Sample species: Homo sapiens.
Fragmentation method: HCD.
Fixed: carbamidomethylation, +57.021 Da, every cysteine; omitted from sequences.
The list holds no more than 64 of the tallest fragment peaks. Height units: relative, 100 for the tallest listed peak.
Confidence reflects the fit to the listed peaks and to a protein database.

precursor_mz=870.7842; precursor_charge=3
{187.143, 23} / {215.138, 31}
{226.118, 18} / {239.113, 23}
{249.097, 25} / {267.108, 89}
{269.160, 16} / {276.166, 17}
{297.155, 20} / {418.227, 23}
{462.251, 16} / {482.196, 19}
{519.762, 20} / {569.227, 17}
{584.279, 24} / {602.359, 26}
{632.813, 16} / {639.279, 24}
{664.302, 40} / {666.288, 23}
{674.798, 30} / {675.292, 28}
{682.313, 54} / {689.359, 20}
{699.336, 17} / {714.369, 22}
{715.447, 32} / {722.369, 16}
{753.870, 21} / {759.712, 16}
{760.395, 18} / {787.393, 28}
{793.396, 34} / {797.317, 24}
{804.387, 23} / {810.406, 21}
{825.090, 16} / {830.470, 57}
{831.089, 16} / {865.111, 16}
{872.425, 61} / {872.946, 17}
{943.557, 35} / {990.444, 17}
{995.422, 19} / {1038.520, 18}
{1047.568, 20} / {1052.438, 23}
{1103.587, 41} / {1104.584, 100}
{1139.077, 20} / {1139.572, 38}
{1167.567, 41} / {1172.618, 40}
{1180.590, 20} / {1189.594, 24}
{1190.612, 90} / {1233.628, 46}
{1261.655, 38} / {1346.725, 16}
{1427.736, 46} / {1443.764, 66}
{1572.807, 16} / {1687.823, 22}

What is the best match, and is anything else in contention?
HESGASIKIDEPLEGSEDRIITIT (90%)

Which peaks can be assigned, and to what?
215.138 -> y2-H2O | 239.113 -> a2 | 249.097 -> b2-H2O | 267.108 -> b2 | 462.251 -> b9 2+ | 482.196 -> b5 | 519.762 -> b10 2+ | 569.227 -> b6 | 584.279 -> b11 2+ | 632.813 -> b12 2+ | 664.302 -> b7-H2O | 682.313 -> b7 | 689.359 -> b13 2+ | 753.870 -> b14 2+ | 793.396 -> b8-NH3 | 810.406 -> b8 | 825.090 -> y23 3+ | 865.111 -> prec-NH3 3+ | 1038.520 -> b10 | 1047.568 -> y9 | 1104.584 -> y10 | 1139.077 -> b21 2+ | 1139.572 -> a11 | 1167.567 -> b11 | 1172.618 -> y22 2+ | 1180.590 -> b22-H2O 2+ | 1189.594 -> b22 2+ | 1233.628 -> y11 | 1346.725 -> y12 | 1443.764 -> y13 | 1572.807 -> y14 | 1687.823 -> y15